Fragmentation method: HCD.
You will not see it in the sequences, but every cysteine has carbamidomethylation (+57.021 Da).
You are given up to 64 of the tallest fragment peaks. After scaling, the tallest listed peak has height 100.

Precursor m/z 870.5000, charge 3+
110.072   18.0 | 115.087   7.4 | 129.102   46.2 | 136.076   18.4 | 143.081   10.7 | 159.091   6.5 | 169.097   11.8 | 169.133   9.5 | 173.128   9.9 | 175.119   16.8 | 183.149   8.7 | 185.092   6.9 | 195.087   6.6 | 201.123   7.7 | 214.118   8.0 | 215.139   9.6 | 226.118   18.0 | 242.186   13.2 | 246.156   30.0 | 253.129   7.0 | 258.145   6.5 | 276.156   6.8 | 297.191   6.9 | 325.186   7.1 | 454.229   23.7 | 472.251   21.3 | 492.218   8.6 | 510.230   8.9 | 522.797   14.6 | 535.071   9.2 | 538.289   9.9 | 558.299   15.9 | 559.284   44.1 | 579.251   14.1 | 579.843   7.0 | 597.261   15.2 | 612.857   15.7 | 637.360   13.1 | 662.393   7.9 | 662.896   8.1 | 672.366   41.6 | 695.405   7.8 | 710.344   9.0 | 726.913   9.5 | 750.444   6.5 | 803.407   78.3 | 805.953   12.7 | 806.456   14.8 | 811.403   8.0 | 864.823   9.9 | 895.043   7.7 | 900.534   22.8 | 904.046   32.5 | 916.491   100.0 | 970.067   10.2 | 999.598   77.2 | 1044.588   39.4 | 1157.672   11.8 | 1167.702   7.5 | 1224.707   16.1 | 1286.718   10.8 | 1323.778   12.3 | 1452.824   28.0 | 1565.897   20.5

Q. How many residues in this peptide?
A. A total of 24 residues.

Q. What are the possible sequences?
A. SLSFRPIVVPAGVELKIMLSPEAR
How sure: 99%

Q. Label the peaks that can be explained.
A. PA internal at 169.097; a2 at 173.128; y1 at 175.119; SP internal at 185.092; b2 at 201.123; PAG internal at 226.118; LK internal at 242.186; y2 at 246.156; VPAG internal at 325.186; PAGVE internal at 454.229; y4 at 472.251; y9^2+ at 522.797; y5 at 559.284; b12^2+ at 612.857; b13^2+ at 662.393; b13^2+ isotope at 662.896; y6 at 672.366; b14^2+ at 726.913; y7 at 803.407; y15^2+ at 805.953; y15^2+ isotope at 806.456; precursor-17^3+ at 864.823; b17-18^2+ at 895.043; b8 at 900.534; b17^2+ at 904.046; y8 at 916.491; b9 at 999.598; y9 at 1044.588; y10 at 1157.672; b12 at 1224.707; y11 at 1286.718; b13 at 1323.778; b14 at 1452.824; b15 at 1565.897

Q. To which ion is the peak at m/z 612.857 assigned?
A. That peak, m/z 612.857, is b12^2+: the first 12 residues (SLSFRPIVVPAG), charge 2+.

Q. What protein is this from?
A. NAD kinase (NADK, O95544), residues 352 to 375.

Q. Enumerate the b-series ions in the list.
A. b2, b8, b9, b12, b13, b14, b15 and b17.